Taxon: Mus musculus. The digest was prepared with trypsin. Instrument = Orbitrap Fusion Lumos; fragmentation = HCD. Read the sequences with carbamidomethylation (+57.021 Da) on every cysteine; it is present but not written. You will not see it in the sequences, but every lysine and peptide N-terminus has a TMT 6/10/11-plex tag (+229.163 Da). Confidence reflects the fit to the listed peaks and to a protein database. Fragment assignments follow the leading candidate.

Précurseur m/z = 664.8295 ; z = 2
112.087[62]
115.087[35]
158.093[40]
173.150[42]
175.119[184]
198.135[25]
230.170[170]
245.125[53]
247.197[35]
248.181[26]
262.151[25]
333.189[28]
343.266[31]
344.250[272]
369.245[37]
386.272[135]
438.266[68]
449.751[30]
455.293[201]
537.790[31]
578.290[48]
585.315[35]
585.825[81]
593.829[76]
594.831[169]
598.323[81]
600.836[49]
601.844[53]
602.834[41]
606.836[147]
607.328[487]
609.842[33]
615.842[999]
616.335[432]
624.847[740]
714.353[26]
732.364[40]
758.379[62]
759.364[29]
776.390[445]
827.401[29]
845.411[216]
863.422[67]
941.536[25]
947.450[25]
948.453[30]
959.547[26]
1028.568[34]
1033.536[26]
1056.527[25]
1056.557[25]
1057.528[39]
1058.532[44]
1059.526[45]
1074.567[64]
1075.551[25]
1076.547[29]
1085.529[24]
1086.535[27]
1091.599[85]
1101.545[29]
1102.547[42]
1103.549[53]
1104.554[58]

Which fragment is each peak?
{"112.087": "immonium R-NH3", "158.093": "y1-NH3+", "175.119": "y1+", "230.170": "tag ion", "245.125": "y2-NH3+", "262.151": "y2+", "333.189": "y3+", "386.272": "b1+", "449.751": "b7-H3PO4++", "455.293": "b2-H3PO4+", "578.290": "y6+", "615.842": "precursor-H3PO4++", "758.379": "y8-H2O+", "759.364": "y8-NH3+", "776.390": "y8+", "845.411": "y9-H3PO4+", "1056.557": "b9-H3PO4+"}

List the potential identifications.
  RS(+79.97)PTGSTASR (99%)

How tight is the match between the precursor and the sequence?
Error -0.3 ppm vs. calculated m/z 664.8297.

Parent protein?
CLIP-associating protein 1 (Clasp1, Q80TV8), residues 571 to 580.

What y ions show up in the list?
y1, y2, y3, y6 and y8.

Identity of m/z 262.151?
m/z 262.151 is y2+: the last 2 residues (SR), charge 1+.